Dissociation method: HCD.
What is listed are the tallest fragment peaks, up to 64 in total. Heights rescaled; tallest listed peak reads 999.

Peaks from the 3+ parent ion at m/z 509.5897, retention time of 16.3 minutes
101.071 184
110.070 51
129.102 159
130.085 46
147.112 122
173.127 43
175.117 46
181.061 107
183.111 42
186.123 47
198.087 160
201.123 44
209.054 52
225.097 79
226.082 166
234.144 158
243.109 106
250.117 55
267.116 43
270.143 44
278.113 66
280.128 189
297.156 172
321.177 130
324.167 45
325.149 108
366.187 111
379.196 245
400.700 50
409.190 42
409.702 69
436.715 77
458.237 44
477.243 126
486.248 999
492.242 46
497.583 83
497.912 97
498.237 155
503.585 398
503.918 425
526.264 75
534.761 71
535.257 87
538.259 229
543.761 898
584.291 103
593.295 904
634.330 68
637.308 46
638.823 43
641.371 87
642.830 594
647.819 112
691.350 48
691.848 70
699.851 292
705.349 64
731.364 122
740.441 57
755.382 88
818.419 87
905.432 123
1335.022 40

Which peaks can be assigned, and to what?
y(1) at 147.112, y(2) at 234.144, y(3) at 321.177, y(4) at 458.237, y(7)^2+ at 436.715, y(8)^2+ at 486.248, y(9)^2+ at 543.761, y(10)^2+ at 593.295, y(11)^2+ at 642.830, y(12)^2+ at 699.851, b(2) at 243.109, y(1)-H2O at 129.102, y(1)-NH3 at 130.085, y(8)-H2O^2+ at 477.243, y(9)-H2O^2+ at 534.761, y(10)-H2O^2+ at 584.291, b(2)-H2O at 225.097, b(2)-NH3 at 226.082, b(3)-H2O at 324.167, b(3)-NH3 at 325.149, b(5)-H2O at 538.259, b(9)-H2O^2+ at 526.264, a(1) at 101.071, parent-H2O^3+ at 503.585, parent-NH3^3+ at 503.918, H immonium at 110.070

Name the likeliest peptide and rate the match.
QNVVDVREEHSSK
Certainty: 0.99

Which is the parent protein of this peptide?
Semenogelin-2 (SEMG2, Q02383), residues 221 to 233.

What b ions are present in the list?
b2.